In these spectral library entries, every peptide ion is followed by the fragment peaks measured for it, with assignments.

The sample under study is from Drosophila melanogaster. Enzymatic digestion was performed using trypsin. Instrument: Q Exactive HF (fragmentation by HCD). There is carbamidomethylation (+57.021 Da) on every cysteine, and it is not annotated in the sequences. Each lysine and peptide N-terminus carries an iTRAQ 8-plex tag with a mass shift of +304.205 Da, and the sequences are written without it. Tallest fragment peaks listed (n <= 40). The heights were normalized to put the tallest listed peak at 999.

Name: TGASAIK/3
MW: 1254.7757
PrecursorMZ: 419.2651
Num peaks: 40
101.07 423
110.07 469
129.07 61
129.10 78
130.09 132
136.08 67
139.09 68
141.09 125
141.10 74
143.10 572
145.10 142
145.11 391
147.11 310
149.02 776
153.11 289
157.10 76
157.13 130
161.11 196
163.11 69
165.12 66
166.10 61
198.09 174
201.18 883
203.18 352
205.19 160
215.12 76
219.19 549
221.19 199
302.17 131
305.21 287 cleaved tag
362.23 142
388.25 436 y5-H2O++
406.26 260 b1
433.27 68
451.31 999 y1
534.31 260 b3
564.40 284 y2
603.34 293 b4-H2O
621.35 141 b4
692.39 113 b5
Estimated probability: 0.98

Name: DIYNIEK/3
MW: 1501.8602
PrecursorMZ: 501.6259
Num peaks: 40
103.04 202
110.07 60
127.08 159
133.09 112
134.99 189
136.08 999 immonium Y
141.05 298
141.10 52
143.10 141
145.11 120
147.11 89
157.10 86
161.08 81
161.11 54
163.10 49
166.10 69
183.11 62
200.14 99
201.18 295
203.18 102
205.19 58
219.19 212
221.19 85
278.11 52 int(YN)
279.13 455
305.21 90 cleaved tag
362.23 146
420.24 659 b1
451.31 249 y1
497.30 122
505.33 69 a2
525.29 256
533.32 319 b2
562.35 69 y2-H2O
580.36 138 y2
638.38 74
696.38 135 b3
697.40 54
707.40 78
810.42 130 b4
Estimated probability: 0.99

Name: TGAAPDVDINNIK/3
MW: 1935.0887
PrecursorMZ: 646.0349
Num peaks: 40
101.07 184
102.05 95
110.07 898
129.10 176
136.08 360
139.09 205
141.09 191
141.10 283
143.10 470
145.10 228
145.11 304
147.11 418
159.10 175
160.09 181
161.11 238
162.09 165
163.10 228
163.11 151
165.12 255
166.10 480
175.12 389
201.18 999
203.18 438
205.19 215
213.09 208
218.21 93
219.19 666
221.19 234
223.20 95
305.21 363 cleaved tag
323.22 204
348.25 169
418.29 232
427.18 295
451.31 777 y1
534.31 285 b3
564.40 173 y2
605.35 371 b4
817.43 189 b6
1031.52 217 b8
Estimated probability: 0.99

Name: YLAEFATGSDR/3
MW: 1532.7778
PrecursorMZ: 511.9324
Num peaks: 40
102.05 737 immonium E
103.04 248
103.05 127
110.07 264
112.09 214 immonium R-NH3
136.06 282
136.07 501 immonium Y
139.09 233
141.09 224
141.10 131
143.10 472
145.10 128
145.11 282
147.11 337
155.07 116
160.09 122
161.11 261
162.09 335
163.10 483
166.10 712
175.12 999 y1
191.12 123
201.08 123
201.18 334
219.11 202
219.19 300
249.12 119
305.21 335
355.18 300
434.20 403 y4
440.27 129 a1
451.31 265
467.31 254
468.27 844 b1
535.24 421 y5
553.36 113 a2
581.35 538 b2
606.28 310 y6
652.39 302 b3
781.42 231 b4
Estimated probability: 0.99

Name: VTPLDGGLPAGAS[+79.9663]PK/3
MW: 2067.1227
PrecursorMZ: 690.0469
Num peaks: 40
101.07 108
102.06 122
110.07 810
126.05 116
136.08 338
139.09 182
141.09 150
141.10 787
143.10 603
145.10 215
145.11 345
147.11 308
155.08 113
161.11 366
163.10 199
166.10 255
167.08 105
169.10 545
175.12 252
183.15 208
201.18 798
203.18 263
205.19 113
219.19 635
221.19 261
226.12 338 int(PAG)
305.21 362 cleaved tag
366.18 103
404.28 992 b1
451.31 722 y1
461.30 231
487.31 388 b2-H2O
505.33 688 b2
548.37 999 y2
550.37 115
745.45 105 y5-H3PO4
816.48 122 y6-H3PO4
830.49 126 b5
913.54 263 y7-H3PO4
944.53 544 b7
Estimated probability: 0.99